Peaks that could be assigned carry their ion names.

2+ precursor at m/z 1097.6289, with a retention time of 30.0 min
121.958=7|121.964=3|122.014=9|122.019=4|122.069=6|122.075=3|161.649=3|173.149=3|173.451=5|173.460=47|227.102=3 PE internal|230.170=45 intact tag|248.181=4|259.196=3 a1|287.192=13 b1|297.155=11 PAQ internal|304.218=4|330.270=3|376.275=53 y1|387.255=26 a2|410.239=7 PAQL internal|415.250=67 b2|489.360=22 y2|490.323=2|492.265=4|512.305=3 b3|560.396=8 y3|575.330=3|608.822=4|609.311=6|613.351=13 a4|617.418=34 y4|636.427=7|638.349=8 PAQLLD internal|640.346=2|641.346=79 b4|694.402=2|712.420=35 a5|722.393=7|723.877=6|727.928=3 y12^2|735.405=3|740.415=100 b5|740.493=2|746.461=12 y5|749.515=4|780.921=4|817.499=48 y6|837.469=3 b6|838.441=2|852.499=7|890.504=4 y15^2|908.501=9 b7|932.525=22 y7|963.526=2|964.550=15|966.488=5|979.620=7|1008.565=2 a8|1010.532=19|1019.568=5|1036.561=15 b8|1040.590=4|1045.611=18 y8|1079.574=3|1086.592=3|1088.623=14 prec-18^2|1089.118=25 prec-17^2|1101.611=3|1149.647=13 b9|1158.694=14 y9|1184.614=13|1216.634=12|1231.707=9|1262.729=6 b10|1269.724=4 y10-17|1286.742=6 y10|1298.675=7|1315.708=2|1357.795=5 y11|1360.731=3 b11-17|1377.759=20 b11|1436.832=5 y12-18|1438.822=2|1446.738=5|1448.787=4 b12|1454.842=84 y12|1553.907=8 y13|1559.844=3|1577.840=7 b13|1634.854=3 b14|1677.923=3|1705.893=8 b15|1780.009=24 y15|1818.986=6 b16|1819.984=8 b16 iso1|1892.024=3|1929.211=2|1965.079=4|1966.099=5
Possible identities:
1) [TMT6plex]-GQPEVPAQLLDAEGAIK[TMT6plex]: very strong
Elemental formula: C92[13C]8H166N22[15N]2O30 | Calculated monoisotopic mass: 2193.2411 Da | Matched intensity: 76% | Bond coverage: 16 of 16 | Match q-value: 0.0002 | Protein match: Calcium-binding tyrosine phosphorylation-regulated protein (CABYR, O75952) | Position in protein: 394-410 | Protein's organism: Homo sapiens | Precursor neutral mass: 2193.243 Da

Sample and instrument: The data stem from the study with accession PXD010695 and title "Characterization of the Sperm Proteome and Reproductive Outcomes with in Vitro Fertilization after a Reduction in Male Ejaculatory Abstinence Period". The sample derives from Homo sapiens. Sample conditions: material: sperm from semen; clinical group: normal. The digestion used trypsin. Peptides were fragmented with HCD and the spectra were recorded on Orbitrap Fusion.